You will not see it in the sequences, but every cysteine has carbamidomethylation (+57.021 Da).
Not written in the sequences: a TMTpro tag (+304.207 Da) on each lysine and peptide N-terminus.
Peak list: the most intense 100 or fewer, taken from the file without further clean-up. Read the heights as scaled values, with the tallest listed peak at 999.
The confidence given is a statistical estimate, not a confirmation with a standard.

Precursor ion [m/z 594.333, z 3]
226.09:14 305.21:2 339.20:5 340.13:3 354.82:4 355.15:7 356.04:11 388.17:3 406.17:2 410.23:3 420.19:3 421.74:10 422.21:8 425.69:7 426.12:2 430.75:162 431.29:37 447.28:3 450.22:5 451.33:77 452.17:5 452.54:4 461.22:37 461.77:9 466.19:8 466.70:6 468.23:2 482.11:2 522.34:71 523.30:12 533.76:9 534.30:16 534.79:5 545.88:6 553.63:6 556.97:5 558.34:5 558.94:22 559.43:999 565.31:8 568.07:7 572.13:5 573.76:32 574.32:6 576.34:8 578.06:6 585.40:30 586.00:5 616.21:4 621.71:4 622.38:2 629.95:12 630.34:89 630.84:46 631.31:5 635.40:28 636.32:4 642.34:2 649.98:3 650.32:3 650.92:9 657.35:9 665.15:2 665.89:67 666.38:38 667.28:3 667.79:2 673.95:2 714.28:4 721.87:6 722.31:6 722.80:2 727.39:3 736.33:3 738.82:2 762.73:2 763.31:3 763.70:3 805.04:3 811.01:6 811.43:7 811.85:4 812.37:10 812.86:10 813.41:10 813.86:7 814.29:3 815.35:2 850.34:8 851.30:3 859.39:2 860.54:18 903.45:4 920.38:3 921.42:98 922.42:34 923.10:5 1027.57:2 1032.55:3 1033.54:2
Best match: AACENAPQLAK, near certain, 99%
Elemental formula: C64[13C]14H131N17[15N]4O23S
Theoretical neutral mass: 1779.9798 Da
Bonds covered: 4 of 10
Protein's organism: Streptomyces formicae
Neutral mass: 1779.977 Da
Fragment annotation: y1+ = 451.33 | y2+ = 522.34 | y3+ = 635.40 | y5++ = 430.75 | b6+ = 921.42 | b6++ = 461.22 | b8++ = 573.76 | b9++ = 630.34 | b10++ = 665.89 | y1+ 13C = 452.17 | y2+ 13C = 523.30 | y3+ 13C = 636.32 | b6+ 13C = 922.42

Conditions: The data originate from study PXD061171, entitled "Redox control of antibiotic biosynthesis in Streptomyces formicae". The sample under study is from Streptomyces formicae. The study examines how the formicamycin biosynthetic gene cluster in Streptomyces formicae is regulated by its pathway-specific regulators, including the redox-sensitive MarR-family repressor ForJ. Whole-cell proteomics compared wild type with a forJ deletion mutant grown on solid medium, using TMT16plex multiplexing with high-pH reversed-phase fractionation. Sample details: material: whole-cell biomass; medium: SFM agar; time: 5 days growth. Protease: trypsin. Instrument and fragmentation method: Orbitrap Eclipse, CID. Low-resolution MS/MS; allow 0.5 m/z on fragment masses.